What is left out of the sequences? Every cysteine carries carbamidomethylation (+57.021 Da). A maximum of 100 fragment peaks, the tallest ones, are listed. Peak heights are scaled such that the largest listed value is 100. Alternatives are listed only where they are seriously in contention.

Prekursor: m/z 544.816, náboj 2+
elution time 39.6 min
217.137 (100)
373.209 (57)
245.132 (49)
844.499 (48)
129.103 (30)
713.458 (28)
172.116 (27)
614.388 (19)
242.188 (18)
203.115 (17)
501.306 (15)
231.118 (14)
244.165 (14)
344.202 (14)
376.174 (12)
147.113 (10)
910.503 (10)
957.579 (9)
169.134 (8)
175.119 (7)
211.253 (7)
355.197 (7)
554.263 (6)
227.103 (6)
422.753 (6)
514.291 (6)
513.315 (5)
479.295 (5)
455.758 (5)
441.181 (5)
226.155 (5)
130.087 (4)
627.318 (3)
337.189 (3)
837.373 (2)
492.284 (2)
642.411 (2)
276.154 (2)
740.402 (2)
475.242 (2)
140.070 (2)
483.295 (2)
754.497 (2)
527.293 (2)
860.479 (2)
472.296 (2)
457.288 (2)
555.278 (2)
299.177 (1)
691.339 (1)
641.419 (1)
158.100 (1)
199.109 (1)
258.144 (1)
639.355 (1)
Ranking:
  MLMVLKPEK | almost certain, 99%
Formula: C49H89N11O12S2 | Intensity explained: 76% | Bond coverage: 8 of 8 | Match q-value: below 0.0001 | Protein's organism: Brucella abortus | Observed mass: 1087.617 Da | Stretches of unproven order: none
Ion assignments: 217.137 = a2, 373.209 = y3, 245.132 = b2, 844.499 = y7, 129.103 = y1-H2O, 713.458 = y6, 614.388 = y5, 242.188 = int LK, 501.306 = y4, 231.118 = int MV, 344.202 = int LMV, 376.174 = b3, 147.113 = y1, 957.579 = y8, 355.197 = y3-H2O, 227.103 = int PE, 422.753 = y7^2+, 479.295 = y8^2+, 226.155 = int KP, 130.087 = y1-NH3, 276.154 = y2, 475.242 = b4, 483.295 = y4-H2O, 472.296 = int MVLK, 457.288 = int LMVL, 199.109 = int PE-CO, 258.144 = y2-H2O

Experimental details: Origin (species): Brucella abortus. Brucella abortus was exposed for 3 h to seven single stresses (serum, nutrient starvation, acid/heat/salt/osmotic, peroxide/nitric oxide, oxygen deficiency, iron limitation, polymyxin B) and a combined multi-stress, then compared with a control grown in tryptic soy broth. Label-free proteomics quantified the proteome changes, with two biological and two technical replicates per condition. Enzyme: trypsin. Instrument | Q Exactive.